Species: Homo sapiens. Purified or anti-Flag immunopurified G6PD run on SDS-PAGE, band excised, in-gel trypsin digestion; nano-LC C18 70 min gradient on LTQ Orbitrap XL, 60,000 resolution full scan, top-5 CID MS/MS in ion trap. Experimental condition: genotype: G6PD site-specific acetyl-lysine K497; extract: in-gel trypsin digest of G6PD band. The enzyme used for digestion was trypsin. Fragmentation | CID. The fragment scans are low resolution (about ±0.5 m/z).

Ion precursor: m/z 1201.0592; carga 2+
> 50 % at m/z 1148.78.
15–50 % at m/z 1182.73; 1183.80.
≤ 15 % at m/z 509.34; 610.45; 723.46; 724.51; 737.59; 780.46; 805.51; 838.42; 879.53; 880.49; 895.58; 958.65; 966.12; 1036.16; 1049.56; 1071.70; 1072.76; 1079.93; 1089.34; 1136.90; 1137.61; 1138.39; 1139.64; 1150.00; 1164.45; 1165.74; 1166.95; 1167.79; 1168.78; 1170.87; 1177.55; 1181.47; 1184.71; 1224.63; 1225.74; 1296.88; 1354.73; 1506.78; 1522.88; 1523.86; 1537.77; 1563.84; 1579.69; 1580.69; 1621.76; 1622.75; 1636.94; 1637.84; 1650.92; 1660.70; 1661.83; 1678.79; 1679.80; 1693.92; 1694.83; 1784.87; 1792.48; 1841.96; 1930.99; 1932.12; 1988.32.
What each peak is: 723.46 y6; 724.51 y6 iso1; 838.42 y7; 1137.61 y9; 1177.55 b10; 1579.69 y13; 1660.70 b14-H2O; 1678.79 b14; 1679.80 b14 iso1; 1693.92 y14; 1694.83 y14 iso1
Hits:
1. KPGMFFNPEESE[Carbamidomethyl]LDLTYGNR - unlikely
2. KPGMFFNPEESELD[Carbamidomethyl]LTYGNR - unlikely
Observed mass: 2400.104 Da